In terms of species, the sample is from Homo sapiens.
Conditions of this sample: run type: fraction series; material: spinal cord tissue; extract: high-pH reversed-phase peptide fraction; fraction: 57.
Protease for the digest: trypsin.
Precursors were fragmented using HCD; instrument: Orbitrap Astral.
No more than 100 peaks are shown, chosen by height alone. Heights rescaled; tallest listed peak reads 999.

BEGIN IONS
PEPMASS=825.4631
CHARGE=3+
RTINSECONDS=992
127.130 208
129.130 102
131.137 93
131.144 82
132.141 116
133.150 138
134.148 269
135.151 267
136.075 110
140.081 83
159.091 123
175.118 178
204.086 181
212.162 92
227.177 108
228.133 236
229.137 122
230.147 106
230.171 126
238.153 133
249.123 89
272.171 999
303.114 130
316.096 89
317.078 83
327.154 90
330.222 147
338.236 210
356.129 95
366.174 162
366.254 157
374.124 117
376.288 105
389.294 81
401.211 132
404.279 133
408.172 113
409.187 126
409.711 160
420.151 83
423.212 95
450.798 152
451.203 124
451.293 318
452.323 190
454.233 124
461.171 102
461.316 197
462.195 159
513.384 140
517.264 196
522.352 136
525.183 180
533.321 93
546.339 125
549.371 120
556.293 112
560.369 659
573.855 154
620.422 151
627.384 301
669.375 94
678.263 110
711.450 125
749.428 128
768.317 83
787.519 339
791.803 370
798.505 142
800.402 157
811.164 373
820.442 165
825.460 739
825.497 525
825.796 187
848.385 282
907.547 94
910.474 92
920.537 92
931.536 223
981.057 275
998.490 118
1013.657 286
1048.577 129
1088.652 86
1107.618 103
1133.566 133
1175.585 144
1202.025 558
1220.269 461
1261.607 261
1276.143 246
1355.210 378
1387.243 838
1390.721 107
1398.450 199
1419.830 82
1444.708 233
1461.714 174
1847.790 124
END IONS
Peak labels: y1 at 175.12; y2 at 272.17; y3 at 401.21; y5 at 627.38; y11 at 1261.61; y13 at 1461.71; b1 at 404.28; b3 at 560.37; b7 at 1013.66; y13-NH3 at 1444.71; a1 at 376.29; parent+++ at 825.46; int C(cam)AA at 303.11; int SSNM at 420.15; reporter ion at 127.13; reporter ion at 129.13; reporter ion at 131.14; reporter ion at 131.14; reporter ion at 132.14; reporter ion at 133.15; reporter ion at 134.15; reporter ion at 135.15; parent+++ iso1 at 825.80
Matches:
1. (tmtpro)-VGVVQLLLSSNMC(cam)AALLEPR	fairly confident
Chemical formula: C102[13C]7H189N27[15N]2O31S2; Precursor error: -1.9 ppm; Share of listed intensity explained: 31%; Source protein: Caskin-1 (CASKIN1, Q8WXD9); Residues: 161-180; Precursor neutral mass: 2473.367 Da